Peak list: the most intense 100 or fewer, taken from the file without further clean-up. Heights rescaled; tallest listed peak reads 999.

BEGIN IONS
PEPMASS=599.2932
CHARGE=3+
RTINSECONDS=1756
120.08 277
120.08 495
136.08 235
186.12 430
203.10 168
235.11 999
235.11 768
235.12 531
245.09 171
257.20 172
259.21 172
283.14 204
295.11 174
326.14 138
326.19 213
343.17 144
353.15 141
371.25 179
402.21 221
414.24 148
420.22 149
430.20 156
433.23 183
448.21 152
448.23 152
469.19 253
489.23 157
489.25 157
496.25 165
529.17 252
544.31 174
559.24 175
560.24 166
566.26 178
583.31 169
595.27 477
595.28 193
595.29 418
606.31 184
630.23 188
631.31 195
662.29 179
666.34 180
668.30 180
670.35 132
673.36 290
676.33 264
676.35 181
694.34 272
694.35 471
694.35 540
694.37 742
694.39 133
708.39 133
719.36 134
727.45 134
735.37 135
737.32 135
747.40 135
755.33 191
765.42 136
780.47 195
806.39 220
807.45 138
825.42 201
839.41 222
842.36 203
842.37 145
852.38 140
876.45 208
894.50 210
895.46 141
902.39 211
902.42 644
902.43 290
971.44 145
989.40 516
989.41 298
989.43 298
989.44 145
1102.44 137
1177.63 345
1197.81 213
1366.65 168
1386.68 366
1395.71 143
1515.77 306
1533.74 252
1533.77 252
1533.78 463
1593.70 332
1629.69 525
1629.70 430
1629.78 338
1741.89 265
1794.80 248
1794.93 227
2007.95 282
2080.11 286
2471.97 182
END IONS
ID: DFGKFVLSSGKFYGDE
Match confidence: secure
Theoretical neutral mass: 1794.8465 Da
Mass error: +6.3 ppm
Backbone bonds with an ion: 7 of 15
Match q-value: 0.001
Source protein: Calreticulin (CALR, P27797)
Measured neutral mass: 1794.858 Da
Residues whose order the peaks leave open: D1-F2, G3-K4, S9-G14, D15-E16
Labelled peaks: y(8) = 902.39 | y(9) = 989.43 | y(14) = 1533.77 | b(4) = 448.23 | b(5) = 595.29 | b(6) = 694.35 | b(7) = 807.45 | b(14) = 1533.78 | b(4)-H2O = 430.20 | b(6)-H2O = 676.35 | b(8)-H2O = 876.45 | b(14)-H2O = 1515.77 | a(2) = 235.11 | a(4) = 420.22 | imm(F) = 120.08 | imm(Y) = 136.08

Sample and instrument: Source species: Homo sapiens. Sample details: run type: fraction series; strain: IHW09075; material: HLA-homozygous B lymphoblastoid cells; medium: RPMI with 15% fetal bovine serum and sodium pyruvate; extract: HLA-DQ-bound peptides (SPVL3 antibody affinity eluate); fraction: RP-HPLC fraction 23. Data were acquired on peptides that had not been treated with a protease. For these measurements the instrument was TripleTOF 5600.